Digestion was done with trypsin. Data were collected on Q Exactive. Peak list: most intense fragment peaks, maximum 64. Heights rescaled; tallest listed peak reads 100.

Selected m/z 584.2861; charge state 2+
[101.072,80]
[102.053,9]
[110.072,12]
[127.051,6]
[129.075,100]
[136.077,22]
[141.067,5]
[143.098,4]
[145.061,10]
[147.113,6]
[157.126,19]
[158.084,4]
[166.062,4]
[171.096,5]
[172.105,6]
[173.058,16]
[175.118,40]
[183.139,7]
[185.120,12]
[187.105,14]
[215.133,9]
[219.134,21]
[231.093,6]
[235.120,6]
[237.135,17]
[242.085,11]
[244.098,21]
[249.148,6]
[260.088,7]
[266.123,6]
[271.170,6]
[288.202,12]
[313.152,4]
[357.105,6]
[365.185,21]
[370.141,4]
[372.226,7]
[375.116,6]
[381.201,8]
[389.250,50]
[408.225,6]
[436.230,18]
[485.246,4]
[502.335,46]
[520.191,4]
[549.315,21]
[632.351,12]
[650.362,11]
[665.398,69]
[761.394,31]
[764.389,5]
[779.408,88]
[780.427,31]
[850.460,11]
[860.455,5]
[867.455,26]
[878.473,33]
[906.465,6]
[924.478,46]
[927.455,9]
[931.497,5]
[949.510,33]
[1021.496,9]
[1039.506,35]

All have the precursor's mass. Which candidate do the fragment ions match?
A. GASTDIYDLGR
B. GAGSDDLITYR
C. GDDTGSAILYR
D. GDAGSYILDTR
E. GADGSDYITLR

Option E. Ion types: b and y; matched: 2 for A, 4 for B, 2 for C, 5 for D and 9 for E.

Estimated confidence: 99%
Peak annotations: 101.072 [a2], 665.398 [y5], 389.250 [y3], 502.335 [y4], 924.478 [y8], 175.118 [y1], 1039.506 [y9], 780.427 [y6], 867.455 [y7], 136.077 [imm Y], 288.202 [y2], 145.061 [int. GS], 1021.496 [y9-H2O], 260.088 [int. DGS], 372.226 [y3-NH3], 375.116 [int. DGSD], 127.051 [int. GS-H2O], 906.465 [y8-H2O]